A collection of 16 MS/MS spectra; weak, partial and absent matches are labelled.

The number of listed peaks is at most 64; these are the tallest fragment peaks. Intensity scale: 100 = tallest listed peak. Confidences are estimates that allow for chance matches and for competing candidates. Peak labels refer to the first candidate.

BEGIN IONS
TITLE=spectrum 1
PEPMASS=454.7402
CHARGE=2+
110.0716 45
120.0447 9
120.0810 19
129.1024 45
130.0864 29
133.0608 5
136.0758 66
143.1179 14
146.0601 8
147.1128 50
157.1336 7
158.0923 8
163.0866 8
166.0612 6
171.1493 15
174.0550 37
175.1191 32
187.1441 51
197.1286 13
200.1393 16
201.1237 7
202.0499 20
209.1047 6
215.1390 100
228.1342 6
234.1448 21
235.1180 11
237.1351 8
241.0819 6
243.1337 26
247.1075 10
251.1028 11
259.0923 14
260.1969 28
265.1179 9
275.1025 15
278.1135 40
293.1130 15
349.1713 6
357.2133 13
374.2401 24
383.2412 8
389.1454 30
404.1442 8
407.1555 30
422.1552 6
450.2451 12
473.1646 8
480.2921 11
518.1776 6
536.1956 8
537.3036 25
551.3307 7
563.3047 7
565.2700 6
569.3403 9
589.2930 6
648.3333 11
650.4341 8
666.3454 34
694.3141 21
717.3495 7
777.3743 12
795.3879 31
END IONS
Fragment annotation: a2 = 215.1390; immonium Y = 136.0758; y1 = 147.1128; y1-H2O = 129.1024; y5 = 666.3454; y6 = 795.3879; internal-EYN = 407.1555; internal-EYN-H2O = 389.1454; y1-NH3 = 130.0864; y2 = 260.1969; b2 = 243.1337; y4 = 537.3036; y3 = 374.2401; y3-NH3 = 357.2133; y6-H2O = 777.3743; y5-H2O = 648.3333; internal-EEYN = 536.1956; internal-EEY-H2O = 404.1442; internal-EEY = 422.1552
Ranked matches: {"LEEYNIK": "highly likely, 95%"}

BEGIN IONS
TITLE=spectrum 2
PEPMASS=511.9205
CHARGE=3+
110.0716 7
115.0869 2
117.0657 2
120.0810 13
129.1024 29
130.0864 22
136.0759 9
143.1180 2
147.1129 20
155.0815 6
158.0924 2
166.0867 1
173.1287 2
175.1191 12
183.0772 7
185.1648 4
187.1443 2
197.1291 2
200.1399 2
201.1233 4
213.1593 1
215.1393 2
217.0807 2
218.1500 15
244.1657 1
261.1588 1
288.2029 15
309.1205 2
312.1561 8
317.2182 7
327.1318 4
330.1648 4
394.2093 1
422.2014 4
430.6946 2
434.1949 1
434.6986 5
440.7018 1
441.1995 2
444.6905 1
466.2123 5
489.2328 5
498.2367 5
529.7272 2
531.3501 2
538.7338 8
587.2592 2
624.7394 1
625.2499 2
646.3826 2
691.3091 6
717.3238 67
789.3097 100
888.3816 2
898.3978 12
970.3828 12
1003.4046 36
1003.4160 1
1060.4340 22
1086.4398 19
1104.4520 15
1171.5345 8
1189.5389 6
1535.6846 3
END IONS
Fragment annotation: b6 = 789.3097; y1-H2O = 129.1024; y1-NH3 = 130.0864; y1 = 147.1129; y2 = 218.1500; immonium Y = 136.0759; immonium H = 110.0716; y2-NH3 = 201.1233; y2-H2O = 200.1399; b7 = 888.3816; b7++ = 444.6905
Ranked matches: {"LREC[Carbamidomethyl]DDVHYKAK": "about even, 60%"}

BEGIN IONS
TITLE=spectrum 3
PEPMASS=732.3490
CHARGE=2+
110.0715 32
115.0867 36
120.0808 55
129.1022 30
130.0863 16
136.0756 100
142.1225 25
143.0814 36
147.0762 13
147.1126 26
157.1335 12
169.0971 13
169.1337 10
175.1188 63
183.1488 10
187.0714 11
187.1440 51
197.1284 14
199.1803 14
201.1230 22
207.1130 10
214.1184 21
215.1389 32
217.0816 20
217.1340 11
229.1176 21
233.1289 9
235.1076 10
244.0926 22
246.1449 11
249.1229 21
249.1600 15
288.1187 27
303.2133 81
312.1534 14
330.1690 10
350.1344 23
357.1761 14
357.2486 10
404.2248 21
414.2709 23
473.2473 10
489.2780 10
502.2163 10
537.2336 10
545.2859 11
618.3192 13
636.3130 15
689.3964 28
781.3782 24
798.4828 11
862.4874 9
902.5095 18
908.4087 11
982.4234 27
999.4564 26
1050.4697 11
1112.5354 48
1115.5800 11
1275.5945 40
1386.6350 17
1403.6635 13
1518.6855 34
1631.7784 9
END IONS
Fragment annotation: none
Ranked matches: none found

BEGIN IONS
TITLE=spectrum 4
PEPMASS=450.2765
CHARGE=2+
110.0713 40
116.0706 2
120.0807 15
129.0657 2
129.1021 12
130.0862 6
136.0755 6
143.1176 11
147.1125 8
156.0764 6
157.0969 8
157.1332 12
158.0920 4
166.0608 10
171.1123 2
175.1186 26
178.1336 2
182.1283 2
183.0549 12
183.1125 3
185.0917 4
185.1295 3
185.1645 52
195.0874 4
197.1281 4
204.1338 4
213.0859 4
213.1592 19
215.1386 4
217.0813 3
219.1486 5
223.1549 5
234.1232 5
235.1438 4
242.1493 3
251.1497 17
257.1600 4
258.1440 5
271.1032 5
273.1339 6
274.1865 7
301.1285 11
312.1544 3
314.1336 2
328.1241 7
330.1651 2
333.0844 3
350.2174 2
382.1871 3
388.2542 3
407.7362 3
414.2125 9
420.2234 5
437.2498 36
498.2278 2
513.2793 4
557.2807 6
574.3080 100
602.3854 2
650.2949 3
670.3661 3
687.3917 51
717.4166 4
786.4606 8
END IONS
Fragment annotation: y4 = 574.3080; a2 = 185.1645; y5 = 687.3917; immonium H = 110.0713; y3 = 437.2498; y1 = 175.1186; b2 = 213.1592; internal-IH = 251.1497; internal-HY = 301.1285; internal-IHY = 414.2125; y6 = 786.4606; y2 = 274.1865; y4-NH3 = 557.2807; immonium Y = 136.0755; internal-HY-CO = 273.1339; internal-IH-CO = 223.1549; y3-NH3 = 420.2234; y1-NH3 = 158.0920; y2-NH3 = 257.1600; internal-VIHY = 513.2793; y5-NH3 = 670.3661; internal-VIH = 350.2174
Ranked matches: {"LVIHYVR": "almost certain, 98%"}

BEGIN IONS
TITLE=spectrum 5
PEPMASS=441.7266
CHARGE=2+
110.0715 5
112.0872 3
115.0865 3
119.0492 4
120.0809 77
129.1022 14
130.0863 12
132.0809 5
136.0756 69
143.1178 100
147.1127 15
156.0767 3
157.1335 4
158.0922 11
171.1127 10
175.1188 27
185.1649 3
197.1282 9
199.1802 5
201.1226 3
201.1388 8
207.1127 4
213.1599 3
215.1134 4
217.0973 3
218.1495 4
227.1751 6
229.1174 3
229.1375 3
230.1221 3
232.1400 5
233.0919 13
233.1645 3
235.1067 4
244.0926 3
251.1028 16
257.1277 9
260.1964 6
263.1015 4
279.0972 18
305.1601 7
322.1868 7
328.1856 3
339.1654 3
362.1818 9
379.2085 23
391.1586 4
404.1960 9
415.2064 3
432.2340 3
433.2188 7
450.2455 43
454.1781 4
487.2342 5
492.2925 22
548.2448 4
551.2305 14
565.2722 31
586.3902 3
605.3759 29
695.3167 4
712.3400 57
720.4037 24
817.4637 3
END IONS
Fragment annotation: a2 = 143.1178; immonium F = 120.0809; y5 = 712.3400; y3 = 450.2455; y4 = 565.2722; y1 = 175.1188; y1-NH3 = 158.0922; b2 = 171.1127; y2 = 322.1868; y2-NH3 = 305.1601; internal-FD = 263.1015; internal-FD-CO = 235.1067; internal-FDQ = 391.1586; y4-NH3 = 548.2448; y5-NH3 = 695.3167; internal-DQ = 244.0926; y3-H2O = 432.2340; immonium R-NH3 = 112.0872
Ranked matches: {"GIFDQFR": "highly likely, 90%"}

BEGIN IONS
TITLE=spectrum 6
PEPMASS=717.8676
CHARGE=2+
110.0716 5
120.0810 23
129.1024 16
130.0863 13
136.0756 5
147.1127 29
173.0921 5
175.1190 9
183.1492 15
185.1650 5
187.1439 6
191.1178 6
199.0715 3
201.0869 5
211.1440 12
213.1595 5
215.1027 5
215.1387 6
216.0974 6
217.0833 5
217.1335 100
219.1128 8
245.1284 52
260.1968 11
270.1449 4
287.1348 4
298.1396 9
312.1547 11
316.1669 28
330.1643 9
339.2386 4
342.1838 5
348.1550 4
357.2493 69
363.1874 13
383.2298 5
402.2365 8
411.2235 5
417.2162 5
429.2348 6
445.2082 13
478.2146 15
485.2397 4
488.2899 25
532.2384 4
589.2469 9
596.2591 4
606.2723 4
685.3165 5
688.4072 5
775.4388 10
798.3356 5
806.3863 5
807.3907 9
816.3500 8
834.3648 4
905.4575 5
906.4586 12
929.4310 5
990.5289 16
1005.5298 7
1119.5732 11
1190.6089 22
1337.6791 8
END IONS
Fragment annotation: none
Ranked matches: no reliable match

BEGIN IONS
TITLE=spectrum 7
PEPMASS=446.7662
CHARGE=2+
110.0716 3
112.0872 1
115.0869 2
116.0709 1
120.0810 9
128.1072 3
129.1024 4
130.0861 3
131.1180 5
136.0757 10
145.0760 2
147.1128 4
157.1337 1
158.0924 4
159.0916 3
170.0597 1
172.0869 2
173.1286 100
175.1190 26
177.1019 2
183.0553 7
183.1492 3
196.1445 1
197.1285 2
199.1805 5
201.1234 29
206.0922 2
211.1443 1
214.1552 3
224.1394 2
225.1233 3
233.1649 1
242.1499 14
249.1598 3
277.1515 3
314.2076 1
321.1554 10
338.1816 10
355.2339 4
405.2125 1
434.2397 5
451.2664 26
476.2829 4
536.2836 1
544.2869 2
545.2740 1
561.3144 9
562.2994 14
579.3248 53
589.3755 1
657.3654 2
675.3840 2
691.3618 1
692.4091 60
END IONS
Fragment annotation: a2 = 173.1286; y5 = 692.4091; y4 = 579.3248; b2 = 201.1234; y3 = 451.2664; y1 = 175.1190; internal-IQ = 242.1499; y4-NH3 = 562.2994; immonium Y = 136.0757; y2 = 338.1816; y2-NH3 = 321.1554; y4-H2O = 561.3144; y3-NH3 = 434.2397; internal-LIQ = 355.2339; y1-NH3 = 158.0924; internal-IQ-CO = 214.1552; y5-NH3 = 675.3840; internal-QLY = 405.2125; immonium R-NH3 = 112.0872; b3 = 314.2076
Ranked matches: {"SLIQLYR": "highly likely, 90%"}

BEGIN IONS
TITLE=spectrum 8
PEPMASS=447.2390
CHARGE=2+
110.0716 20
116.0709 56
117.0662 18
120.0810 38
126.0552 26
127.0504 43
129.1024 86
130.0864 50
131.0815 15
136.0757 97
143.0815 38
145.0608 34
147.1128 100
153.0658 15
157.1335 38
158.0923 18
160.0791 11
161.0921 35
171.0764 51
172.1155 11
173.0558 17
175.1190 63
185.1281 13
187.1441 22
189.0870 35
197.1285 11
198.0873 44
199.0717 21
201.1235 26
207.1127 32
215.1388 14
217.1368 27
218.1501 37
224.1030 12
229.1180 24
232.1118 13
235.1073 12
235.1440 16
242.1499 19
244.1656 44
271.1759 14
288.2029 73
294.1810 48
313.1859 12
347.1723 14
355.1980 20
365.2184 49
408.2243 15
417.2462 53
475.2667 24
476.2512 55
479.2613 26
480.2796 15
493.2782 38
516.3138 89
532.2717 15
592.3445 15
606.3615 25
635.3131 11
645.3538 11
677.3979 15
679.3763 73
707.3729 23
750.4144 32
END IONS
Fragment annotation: none
Ranked matches: unassigned

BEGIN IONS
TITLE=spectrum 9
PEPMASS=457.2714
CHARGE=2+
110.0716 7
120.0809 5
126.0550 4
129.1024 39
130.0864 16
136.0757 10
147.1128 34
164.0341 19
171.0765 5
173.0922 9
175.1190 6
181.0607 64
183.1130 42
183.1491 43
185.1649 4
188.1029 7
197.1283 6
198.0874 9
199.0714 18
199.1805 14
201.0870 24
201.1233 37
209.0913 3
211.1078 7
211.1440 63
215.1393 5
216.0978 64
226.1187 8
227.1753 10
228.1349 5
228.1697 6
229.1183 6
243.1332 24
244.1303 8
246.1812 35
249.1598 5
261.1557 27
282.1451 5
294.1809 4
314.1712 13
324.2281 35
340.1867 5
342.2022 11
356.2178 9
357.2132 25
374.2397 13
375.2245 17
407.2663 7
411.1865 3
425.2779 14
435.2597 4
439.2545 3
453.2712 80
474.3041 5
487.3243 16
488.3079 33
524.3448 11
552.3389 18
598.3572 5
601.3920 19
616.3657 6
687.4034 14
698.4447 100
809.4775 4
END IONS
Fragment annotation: y6 = 698.4447; internal-PLLE = 453.2712; b2 = 216.0978; y1-H2O = 129.1024; y2 = 246.1812; internal-PLL = 324.2281; y1 = 147.1128; y4 = 488.3079; y3-H2O = 357.2132; y5 = 601.3920; b2-NH3 = 199.0714; internal-PLLEV = 552.3389; y3 = 375.2245; y1-NH3 = 130.0864; internal-LEV = 342.2022; b2-H2O = 198.0874; internal-LLE = 356.2178; a2 = 188.1029; y2-H2O = 228.1697; y7-NH3 = 809.4775
Ranked matches: {"SQPLLEVK": "almost certain, 98%"}

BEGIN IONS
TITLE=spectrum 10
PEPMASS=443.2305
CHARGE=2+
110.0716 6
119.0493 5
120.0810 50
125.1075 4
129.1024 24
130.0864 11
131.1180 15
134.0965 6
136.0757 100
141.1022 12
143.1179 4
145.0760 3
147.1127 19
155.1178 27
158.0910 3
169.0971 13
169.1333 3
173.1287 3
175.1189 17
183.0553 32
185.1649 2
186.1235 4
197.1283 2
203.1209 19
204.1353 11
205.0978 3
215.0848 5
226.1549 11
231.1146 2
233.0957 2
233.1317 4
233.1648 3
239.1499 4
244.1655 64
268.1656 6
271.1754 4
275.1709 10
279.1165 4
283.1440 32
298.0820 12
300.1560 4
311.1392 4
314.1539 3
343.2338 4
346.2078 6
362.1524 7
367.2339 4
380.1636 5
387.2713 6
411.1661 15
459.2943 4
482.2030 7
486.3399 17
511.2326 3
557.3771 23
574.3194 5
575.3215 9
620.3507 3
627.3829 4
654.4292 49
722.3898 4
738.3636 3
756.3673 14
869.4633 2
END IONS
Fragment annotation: immonium Y = 136.0757; y2 = 244.1655; immonium F = 120.0810; a2 = 283.1440; y1-H2O = 129.1024; y1 = 147.1127; y1-NH3 = 130.0864; y2-H2O = 226.1549; y5 = 575.3215; internal-FMT-H2O = 362.1524; internal-FMT = 380.1636; b2 = 311.1392; y3 = 343.2338; y6 = 722.3898
Ranked matches: {"YFMTVPK": "more likely than not, 75%"}

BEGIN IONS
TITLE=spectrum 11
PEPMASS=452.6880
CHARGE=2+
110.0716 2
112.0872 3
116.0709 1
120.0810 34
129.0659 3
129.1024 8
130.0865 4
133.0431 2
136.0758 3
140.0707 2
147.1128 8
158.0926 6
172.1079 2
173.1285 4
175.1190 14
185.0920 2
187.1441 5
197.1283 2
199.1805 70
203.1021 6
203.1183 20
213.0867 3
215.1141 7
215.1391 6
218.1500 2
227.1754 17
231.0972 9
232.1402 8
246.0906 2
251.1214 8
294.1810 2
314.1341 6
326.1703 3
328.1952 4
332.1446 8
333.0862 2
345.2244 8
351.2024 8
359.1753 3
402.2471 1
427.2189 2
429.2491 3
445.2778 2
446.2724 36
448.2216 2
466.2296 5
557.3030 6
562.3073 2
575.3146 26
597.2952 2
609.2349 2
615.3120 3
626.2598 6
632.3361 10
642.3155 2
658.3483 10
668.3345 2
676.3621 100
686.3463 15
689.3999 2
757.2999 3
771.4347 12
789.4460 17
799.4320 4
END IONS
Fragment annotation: none
Ranked matches: not identified

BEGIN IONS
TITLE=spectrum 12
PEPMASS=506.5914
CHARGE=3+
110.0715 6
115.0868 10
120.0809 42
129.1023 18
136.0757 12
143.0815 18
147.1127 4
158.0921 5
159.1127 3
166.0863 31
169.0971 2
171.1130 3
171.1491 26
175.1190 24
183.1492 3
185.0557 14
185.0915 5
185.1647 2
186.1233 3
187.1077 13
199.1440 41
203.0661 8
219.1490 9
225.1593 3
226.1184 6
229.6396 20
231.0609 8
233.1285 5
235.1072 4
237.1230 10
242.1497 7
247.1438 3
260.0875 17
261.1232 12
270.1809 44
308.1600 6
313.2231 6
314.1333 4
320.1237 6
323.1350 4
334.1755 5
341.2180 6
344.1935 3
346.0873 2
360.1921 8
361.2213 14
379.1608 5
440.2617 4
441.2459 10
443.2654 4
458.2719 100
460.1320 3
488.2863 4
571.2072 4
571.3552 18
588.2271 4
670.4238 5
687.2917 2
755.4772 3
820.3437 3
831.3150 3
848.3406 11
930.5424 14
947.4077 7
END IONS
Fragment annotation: none
Ranked matches: not identified

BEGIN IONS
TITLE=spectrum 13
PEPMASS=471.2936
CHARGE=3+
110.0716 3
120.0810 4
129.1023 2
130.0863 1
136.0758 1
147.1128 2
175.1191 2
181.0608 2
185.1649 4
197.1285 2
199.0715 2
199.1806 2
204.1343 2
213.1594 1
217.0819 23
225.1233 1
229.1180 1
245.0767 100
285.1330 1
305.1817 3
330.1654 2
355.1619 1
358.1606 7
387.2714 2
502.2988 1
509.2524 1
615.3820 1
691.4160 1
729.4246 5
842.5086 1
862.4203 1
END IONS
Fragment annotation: none
Ranked matches: no reliable match

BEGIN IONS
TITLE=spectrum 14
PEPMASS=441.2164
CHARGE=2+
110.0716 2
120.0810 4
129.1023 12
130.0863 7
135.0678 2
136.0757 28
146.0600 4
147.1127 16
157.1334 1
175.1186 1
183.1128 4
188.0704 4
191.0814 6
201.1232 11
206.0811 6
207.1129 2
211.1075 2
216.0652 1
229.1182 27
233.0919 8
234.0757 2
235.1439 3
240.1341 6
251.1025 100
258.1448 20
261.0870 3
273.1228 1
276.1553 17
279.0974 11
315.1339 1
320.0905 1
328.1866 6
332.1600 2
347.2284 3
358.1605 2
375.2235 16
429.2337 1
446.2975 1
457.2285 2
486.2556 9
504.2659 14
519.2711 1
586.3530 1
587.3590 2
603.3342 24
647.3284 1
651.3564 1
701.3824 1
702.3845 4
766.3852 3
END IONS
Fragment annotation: a2 = 251.1025; immonium Y = 136.0757; internal-VE = 229.1182; y5 = 603.3342; y2-H2O = 258.1448; y2 = 276.1553; y1 = 147.1127; y3 = 375.2235; y4 = 504.2659; y1-H2O = 129.1023; internal-VE-CO = 201.1232; b2 = 279.0974; y4-H2O = 486.2556; y1-NH3 = 130.0863; internal-VEV = 328.1866; b2-H2O = 261.0870; internal-VE-H2O = 211.1075; internal-EVE = 358.1605; internal-VEVE = 457.2285
Ranked matches: {"DYVEVEK": "highly likely, 95%"}

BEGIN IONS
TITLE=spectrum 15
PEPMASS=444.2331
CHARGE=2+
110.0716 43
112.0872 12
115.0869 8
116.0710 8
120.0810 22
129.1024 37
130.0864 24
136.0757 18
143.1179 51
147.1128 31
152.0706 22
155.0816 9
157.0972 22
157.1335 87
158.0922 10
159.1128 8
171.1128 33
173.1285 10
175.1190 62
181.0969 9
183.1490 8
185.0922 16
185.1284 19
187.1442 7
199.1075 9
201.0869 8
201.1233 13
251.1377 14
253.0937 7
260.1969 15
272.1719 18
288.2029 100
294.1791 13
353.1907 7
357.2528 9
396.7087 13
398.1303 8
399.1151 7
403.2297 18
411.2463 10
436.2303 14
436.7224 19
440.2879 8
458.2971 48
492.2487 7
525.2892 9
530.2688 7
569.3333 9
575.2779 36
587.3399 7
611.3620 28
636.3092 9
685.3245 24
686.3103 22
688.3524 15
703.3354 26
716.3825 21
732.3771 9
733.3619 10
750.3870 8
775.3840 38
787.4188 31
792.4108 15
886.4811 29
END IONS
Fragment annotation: y2 = 288.2029; a2 = 157.1335; y1 = 175.1190; y5 = 575.2779; y6 = 703.3354; y6-H2O = 685.3245; y6-NH3 = 686.3103; b2 = 185.1284; y3 = 403.2297; immonium R-NH3 = 112.0872; y1-NH3 = 158.0922
Ranked matches: {"ALQGDDLR": "highly likely, 90%"}

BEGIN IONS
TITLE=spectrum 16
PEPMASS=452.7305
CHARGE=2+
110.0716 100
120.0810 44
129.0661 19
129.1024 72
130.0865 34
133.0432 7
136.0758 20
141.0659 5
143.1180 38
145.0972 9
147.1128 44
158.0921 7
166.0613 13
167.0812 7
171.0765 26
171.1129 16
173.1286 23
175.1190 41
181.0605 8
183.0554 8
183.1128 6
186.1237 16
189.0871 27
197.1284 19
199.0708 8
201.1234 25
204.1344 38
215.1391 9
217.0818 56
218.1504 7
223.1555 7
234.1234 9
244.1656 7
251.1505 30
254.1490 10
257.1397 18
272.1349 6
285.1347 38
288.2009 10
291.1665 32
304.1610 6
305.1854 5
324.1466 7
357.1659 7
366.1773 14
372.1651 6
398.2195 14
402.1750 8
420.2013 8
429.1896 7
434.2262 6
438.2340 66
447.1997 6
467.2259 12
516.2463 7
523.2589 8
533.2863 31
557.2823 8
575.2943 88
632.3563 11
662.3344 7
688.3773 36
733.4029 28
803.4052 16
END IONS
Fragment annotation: immonium H = 110.0716; y4 = 575.2943; y1-H2O = 129.1024; y3 = 438.2340; b2 = 217.0818; y1 = 147.1128; y5 = 688.3773; y1-NH3 = 130.0865; a2 = 189.0871; immonium Y = 136.0758; y6 = 803.4052; internal-DIH = 366.1773; b4 = 467.2259; y4-H2O = 557.2823; b2-H2O = 199.0708; internal-HYQ = 429.1896
Ranked matches: {"TDIHYQK": "highly likely, 90%"}

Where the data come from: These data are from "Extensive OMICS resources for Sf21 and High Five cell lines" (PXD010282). Species in the dataset: Spodoptera frugiperda and Trichoplusia ni. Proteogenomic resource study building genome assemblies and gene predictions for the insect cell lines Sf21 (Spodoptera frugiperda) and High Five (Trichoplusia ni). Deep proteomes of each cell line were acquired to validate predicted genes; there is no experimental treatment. Peptides were generated by digestion with trypsin. These are deconvoluted peaks, so an ion of higher charge, the precursor included, can appear at its 1+ m/z.